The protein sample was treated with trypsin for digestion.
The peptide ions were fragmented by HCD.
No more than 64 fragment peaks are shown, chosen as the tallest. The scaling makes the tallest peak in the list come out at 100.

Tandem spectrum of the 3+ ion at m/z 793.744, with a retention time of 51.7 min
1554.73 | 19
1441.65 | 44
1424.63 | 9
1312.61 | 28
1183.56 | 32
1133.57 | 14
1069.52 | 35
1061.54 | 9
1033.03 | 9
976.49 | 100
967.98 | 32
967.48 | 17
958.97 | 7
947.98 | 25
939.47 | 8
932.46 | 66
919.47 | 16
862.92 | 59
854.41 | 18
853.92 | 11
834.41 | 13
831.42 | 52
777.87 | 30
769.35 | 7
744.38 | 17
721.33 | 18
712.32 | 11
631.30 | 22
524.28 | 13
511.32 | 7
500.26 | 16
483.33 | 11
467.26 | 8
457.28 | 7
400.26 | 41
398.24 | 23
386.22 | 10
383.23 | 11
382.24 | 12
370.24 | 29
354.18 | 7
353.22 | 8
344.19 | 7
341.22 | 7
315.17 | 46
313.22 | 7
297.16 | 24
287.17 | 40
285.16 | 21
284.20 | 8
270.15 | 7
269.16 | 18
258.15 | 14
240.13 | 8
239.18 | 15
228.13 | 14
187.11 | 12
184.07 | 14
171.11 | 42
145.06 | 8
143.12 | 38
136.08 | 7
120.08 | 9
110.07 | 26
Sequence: IGSGIGGLGLIEENHTSLMNGGPR
How sure: 0.99
PTMs: none
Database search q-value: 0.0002
Neutral mass: 2378.210 Da
Cleavage: one end was not made by the enzyme
Fragment assignments: 110.07 = imm H, 143.12 = a2, 145.06 = int. GS, 171.11 = b2, 228.13 = int. GIG, 240.13 = b3-H2O, 258.15 = b3, 284.20 = int. LGL, 285.16 = int. GIGG, 287.17 = a4, 297.16 = b4-H2O, 315.17 = b4, 341.22 = int. IGGL, 386.22 = y4, 467.26 = b6-H2O, 500.26 = y5, 524.28 = b7-H2O, 631.30 = y6, 712.32 = y13-H2O++, 721.33 = y13++, 744.38 = y7, 769.35 = y14-NH3++, 777.87 = y14++, 831.42 = y8, 834.41 = y15++, 853.92 = y16-H2O++, 854.41 = y16-NH3++, 862.92 = y16++, 919.47 = y17++, 932.46 = y9, 939.47 = y18-NH3++, 947.98 = y18++, 967.48 = y19-H2O++, 967.98 = y19-NH3++, 976.49 = y19++, 1033.03 = y20++, 1061.54 = y21++, 1069.52 = y10, 1133.57 = y23++, 1183.56 = y11, 1312.61 = y12, 1424.63 = y13-NH3, 1441.65 = y13, 1554.73 = y14